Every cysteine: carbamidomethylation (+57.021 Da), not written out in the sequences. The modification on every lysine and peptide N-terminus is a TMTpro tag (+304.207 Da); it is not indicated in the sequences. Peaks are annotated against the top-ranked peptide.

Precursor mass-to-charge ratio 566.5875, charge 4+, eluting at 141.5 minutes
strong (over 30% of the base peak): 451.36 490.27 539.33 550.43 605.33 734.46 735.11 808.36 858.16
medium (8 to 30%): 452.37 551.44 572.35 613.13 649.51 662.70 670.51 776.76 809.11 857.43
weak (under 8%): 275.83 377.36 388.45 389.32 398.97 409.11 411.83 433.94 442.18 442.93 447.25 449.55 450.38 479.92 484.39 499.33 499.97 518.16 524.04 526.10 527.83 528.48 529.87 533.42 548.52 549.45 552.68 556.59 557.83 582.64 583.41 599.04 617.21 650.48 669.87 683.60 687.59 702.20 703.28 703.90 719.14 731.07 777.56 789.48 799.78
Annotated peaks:
550.43,y2
808.36,b12 2+
451.36,y1
605.33,y8 2+
734.46,b11 2+
551.44,y2 isotope
452.37,y1 isotope
649.51,y3
613.13,b9 2+
857.43,b13 2+
670.51,b3
650.48,y3 isotope
442.18,b1
Assignment: HEVTILGGLNEFVVK 99%
Modifications: only the fixed ones | Chemical formula: C92[13C]14H173N21[15N]4O28 | Calculated monoisotopic mass: 2262.3233 Da | Intensity explained: 50% | Cleavages seen: 8 of 14 | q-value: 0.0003 | Protein match: Ubiquitin-conjugating enzyme E2 H (UBE2H, P62256) | Location: 23-37 | Protein's organism: Homo sapiens | Observed mass: 2262.321 Da | Residues the ladder does not order: E2-V3, T4-G7, G8-L9, N10-E11

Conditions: Sample origin: Homo sapiens. The sample: strain: HEK293T; material: cell lysate, soluble fraction after heating; treatment: thermal gradient 42-62 °C (PISA); fraction: 2. Digestion was done with trypsin. Instrument = Orbitrap Eclipse; fragmentation = CID. MS2 resolution: low (0.5 m/z tolerance).